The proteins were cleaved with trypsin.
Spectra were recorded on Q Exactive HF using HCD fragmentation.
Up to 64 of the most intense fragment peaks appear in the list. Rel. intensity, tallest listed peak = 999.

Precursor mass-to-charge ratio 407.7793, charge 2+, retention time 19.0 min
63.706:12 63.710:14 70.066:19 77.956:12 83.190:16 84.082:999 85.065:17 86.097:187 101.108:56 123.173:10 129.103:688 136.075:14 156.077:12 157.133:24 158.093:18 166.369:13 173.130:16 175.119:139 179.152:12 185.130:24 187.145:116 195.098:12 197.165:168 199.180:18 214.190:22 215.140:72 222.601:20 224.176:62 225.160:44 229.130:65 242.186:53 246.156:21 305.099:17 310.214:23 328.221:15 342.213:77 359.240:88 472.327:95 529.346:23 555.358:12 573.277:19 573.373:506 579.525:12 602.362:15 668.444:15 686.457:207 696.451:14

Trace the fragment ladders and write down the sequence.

With m/z 407.7793 and charge 2+, the precursor has a neutral mass of 813.544 Da.

We read the y series from the C-terminus, starting from water plus a proton (19.018):
y1 175.119: +156.101 = R
y2 246.156: +71.037 = A
y3 359.240: +113.084 = L/I
y4 472.327: +113.087 = L/I
y5 573.373: +101.046 = T
y6 686.457: +113.084 = L/I
Beyond the last y ion, up to the whole peptide (MH+): 128.09 = K

matched_peptide = KLTILAR; calculated_mass = 813.544 Da. The masses do not tell L from I, so that choice is not read from the ladders.

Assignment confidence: 99%
Assignments: Imm-K-NH3 at 84.082, Imm-L/I at 86.097, a1 at 101.108, int LA-CO at 157.133, y1-NH3 at 158.093, y1 at 175.119, int LA at 185.130, int LT-CO at 187.145, a2 at 214.190, int LT at 215.140, b2-H2O at 224.176, b2-NH3 at 225.160, y2-NH3 at 229.130, b2 at 242.186, y2 at 246.156, int LTI-H2O at 310.214, int LTI at 328.221, y3-NH3 at 342.213, y3 at 359.240, y4 at 472.327, y5-H2O at 555.358, y5 at 573.373, y6-H2O at 668.444, y6 at 686.457